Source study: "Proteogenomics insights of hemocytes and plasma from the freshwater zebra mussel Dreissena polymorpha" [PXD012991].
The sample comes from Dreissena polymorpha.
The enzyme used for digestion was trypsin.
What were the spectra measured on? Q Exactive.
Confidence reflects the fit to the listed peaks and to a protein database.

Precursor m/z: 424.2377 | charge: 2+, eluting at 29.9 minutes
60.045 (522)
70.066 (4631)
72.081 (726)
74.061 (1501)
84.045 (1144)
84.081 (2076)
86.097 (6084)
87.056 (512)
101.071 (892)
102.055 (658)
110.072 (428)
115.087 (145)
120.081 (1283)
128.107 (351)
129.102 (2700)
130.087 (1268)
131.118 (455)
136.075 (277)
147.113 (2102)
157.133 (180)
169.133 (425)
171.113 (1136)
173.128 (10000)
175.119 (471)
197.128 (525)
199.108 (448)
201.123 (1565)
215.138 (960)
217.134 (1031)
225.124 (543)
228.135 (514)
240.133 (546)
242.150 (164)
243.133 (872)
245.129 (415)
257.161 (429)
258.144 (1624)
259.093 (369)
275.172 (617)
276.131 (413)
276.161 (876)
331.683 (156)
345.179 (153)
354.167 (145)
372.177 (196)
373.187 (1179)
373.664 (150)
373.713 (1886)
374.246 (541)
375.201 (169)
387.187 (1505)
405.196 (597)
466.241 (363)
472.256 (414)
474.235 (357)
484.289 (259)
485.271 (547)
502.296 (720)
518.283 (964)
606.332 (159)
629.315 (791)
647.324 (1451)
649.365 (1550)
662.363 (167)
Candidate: TPFQVQK
P(correct): 99%
Molecular formula: C39H62N10O11
Calculated mass: 846.4600 Da
Intensity explained: 45%
Bonds covered: 6 of 6
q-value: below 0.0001
Order not fixed by the main ion series: none
Fragment assignments:
60.045 (522) <unassigned>
70.066 (4631) <imm P>
72.081 (726) <imm V>
74.061 (1501) <a1>
84.045 (1144) <imm Q-NH3>
84.081 (2076) <imm K-NH3>
86.097 (6084) <unassigned>
87.056 (512) <unassigned>
101.071 (892) <imm Q>
102.055 (658) <unassigned>
110.072 (428) <unassigned>
115.087 (145) <unassigned>
120.081 (1283) <imm F>
128.107 (351) <unassigned>
129.102 (2700) <y1-H2O>
130.087 (1268) <y1-NH3>
131.118 (455) <unassigned>
136.075 (277) <unassigned>
147.113 (2102) <y1>
157.133 (180) <unassigned>
169.133 (425) <unassigned>
171.113 (1136) <a2>
173.128 (10000) <unassigned>
175.119 (471) <unassigned>
197.128 (525) <unassigned>
199.108 (448) <b2>
201.123 (1565) <unassigned>
215.138 (960) <unassigned>
217.134 (1031) <unassigned>
225.124 (543) <unassigned>
228.135 (514) <unassigned>
240.133 (546) <unassigned>
242.150 (164) <unassigned>
243.133 (872) <unassigned>
245.129 (415) <unassigned>
257.161 (429) <y2-H2O>
258.144 (1624) <y2-NH3>
259.093 (369) <unassigned>
275.172 (617) <y2>
276.131 (413) <unassigned>
276.161 (876) <unassigned>
331.683 (156) <unassigned>
345.179 (153) <unassigned>
354.167 (145) <unassigned>
372.177 (196) <unassigned>
373.187 (1179) <PFQ internal>
373.664 (150) <unassigned>
373.713 (1886) <y6²⁺>
374.246 (541) <unassigned>
375.201 (169) <FQV internal>
387.187 (1505) <unassigned>
405.196 (597) <unassigned>
466.241 (363) <unassigned>
472.256 (414) <PFQV internal>
474.235 (357) <b4>
484.289 (259) <y4-H2O>
485.271 (547) <y4-NH3>
502.296 (720) <y4>
518.283 (964) <unassigned>
606.332 (159) <unassigned>
629.315 (791) <unassigned>
647.324 (1451) <unassigned>
649.365 (1550) <y5>
662.363 (167) <unassigned>